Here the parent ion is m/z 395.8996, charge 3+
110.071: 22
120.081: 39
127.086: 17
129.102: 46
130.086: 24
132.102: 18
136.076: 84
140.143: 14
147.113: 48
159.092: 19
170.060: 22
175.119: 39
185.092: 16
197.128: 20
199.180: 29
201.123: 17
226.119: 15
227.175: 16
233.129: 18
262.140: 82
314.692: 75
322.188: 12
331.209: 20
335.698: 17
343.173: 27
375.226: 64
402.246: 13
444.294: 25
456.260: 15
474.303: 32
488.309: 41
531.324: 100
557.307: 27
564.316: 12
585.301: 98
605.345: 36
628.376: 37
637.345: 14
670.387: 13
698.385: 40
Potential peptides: {"GERLELLIDK": "very high, 99%"}
Modified residues: none
Formula: C52H92N14O17
Matched intensity: 40%
Bonds covered: 7 of 9
From protein: Vesicle-associated membrane protein 7 (VAMP7, P51809)
Residues: 151-160
Protein's organism: Homo sapiens
Stretches of unproven order: G1-R3
Fragment matches: 129.102 y1-H2O; 130.086 y1-NH3; 147.113 y1; 262.140 y2; 343.173 b3; 375.226 y3; 456.260 b4; 488.309 y4; 557.307 a5; 585.301 b5; 670.387 a6; 698.385 b6

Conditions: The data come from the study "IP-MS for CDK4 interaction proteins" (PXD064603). This one is from Homo sapiens. Flag immunoprecipitation-mass spectrometry was used to find proteins that interact with CDK4, seeking deubiquitinases that control CDK4 stability. HEK-293T cells were transfected with Flag-tagged CDK4 or an empty Flag vector and the anti-Flag pull-downs were compared. Sample conditions: strain: HEK-293T; material: cells; genotype: Flag empty vector; treatment: anti-Flag immunoprecipitation; time: 48 h after transfection; extract: Flag M2-agarose pull-down, SDS-PAGE. Proteolysis: trypsin. Peptides were fragmented with HCD and the spectra were recorded on Orbitrap Fusion Lumos.